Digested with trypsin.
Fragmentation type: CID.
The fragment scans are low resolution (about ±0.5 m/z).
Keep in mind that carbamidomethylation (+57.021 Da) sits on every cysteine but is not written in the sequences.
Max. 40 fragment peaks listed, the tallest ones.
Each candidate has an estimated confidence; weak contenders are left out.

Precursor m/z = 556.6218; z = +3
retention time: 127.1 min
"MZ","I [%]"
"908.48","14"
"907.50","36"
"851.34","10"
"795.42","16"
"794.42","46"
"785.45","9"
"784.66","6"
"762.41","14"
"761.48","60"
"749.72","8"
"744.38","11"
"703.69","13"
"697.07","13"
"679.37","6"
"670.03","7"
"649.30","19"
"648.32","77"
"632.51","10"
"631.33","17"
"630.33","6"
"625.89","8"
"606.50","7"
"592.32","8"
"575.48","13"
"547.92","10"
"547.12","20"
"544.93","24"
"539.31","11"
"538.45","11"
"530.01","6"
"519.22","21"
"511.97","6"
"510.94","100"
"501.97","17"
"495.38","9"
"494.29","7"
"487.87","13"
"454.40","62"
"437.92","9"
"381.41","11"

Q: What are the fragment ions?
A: b(9) 2+ 510.94 | y(5) 648.32 | b(8) 2+ 454.40 | y(6) or b(13) 2+ 761.48 | b(7) 794.42 | b(8) 907.50 | y(4) 519.22 | y(5) M+1 649.30 | b(9)-H2O 2+ 501.97 | b(7) M+1 795.42 | b(8) M+1 908.48 | b(10) 2+ 575.48 | b(12) 2+ 697.07 | y(6) 2+ 381.41 | y(6)-NH3 744.38 | y(7) 2+ 437.92 | y(8) 2+ 495.38 | b(5) 592.32 | b(6) 679.37 | y(5)-H2O 630.33

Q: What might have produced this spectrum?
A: HIIDLSDLLENEEK (99%)

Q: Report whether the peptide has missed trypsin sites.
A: None were missed.

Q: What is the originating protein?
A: Serine/threonine-protein kinase STK11 (CGI_10026814, K1QTW2), residues 121 to 134 (other genes whose proteins hold it: 2).

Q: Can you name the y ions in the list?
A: y4, y5, y6, y7 and y8.